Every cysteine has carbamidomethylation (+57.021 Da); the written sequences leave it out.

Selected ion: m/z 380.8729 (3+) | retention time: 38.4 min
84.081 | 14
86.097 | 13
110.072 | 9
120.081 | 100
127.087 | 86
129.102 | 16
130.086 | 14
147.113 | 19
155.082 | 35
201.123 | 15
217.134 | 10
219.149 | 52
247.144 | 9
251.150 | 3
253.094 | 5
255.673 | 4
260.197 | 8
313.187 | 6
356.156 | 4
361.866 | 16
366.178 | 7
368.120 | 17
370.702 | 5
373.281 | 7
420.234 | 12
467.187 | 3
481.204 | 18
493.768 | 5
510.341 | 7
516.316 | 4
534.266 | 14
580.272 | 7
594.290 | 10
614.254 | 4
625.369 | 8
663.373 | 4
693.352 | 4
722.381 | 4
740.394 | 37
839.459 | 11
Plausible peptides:
#1 GPFVDDHLLK: 99%
Modified residues: none; Formula: C53H81N13O15; Intensity explained: 88%; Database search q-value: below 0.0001; Protein: Small ribosomal subunit protein uS19 (rpsS, Q0RRR7); Species: Frankia alni; Observed mass: 1139.597 Da
Peak labels: 84.081 immonium K-NH3 | 86.097 immonium L/I | 110.072 immonium H | 120.081 immonium F | 127.087 a2 | 129.102 y1-H2O | 130.086 y1-NH3 | 147.113 y1 | 155.082 b2 | 219.149 FV-CO internal | 247.144 FV internal | 251.150 HL internal | 253.094 DH internal | 255.673 y4++ | 260.197 y2 | 313.187 y5++ | 361.866 y9+++ | 366.178 DHL internal | 368.120 DDH internal | 370.702 y6++ | 373.281 y3 | 420.234 y7++ | 467.187 VDDH internal | 481.204 DDHL internal | 493.768 y8++ | 510.341 y4 | 625.369 y5 | 722.381 y6-H2O | 740.394 y6 | 839.459 y7

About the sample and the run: This one is from Frankia alni ACN14a. Conditions of this sample: strain: ACN14a. Proteins were cut into peptides with trypsin. Instrument used: Q Exactive.